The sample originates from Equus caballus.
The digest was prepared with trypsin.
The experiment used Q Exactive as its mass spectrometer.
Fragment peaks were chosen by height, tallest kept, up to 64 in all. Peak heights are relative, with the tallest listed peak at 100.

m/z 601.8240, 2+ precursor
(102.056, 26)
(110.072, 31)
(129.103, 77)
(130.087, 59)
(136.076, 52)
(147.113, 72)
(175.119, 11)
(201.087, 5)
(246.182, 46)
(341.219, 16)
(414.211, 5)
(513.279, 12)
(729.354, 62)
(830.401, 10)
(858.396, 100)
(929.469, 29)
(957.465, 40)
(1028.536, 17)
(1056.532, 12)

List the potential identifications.
RQEVTDEVVK (prob. 99%)

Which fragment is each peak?
y1+ (147.113), y2+ (246.182), b3+ (414.211), b4+ (513.279), b6+ (729.354), b7+ (858.396), b8+ (957.465), b9+ (1056.532), y1-H2O+ (129.103), y1-NH3+ (130.087), y9-H2O+ (1028.536), a7+ (830.401), a8+ (929.469), imm E (102.056)

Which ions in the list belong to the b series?
b3, b4, b6, b7, b8 and b9.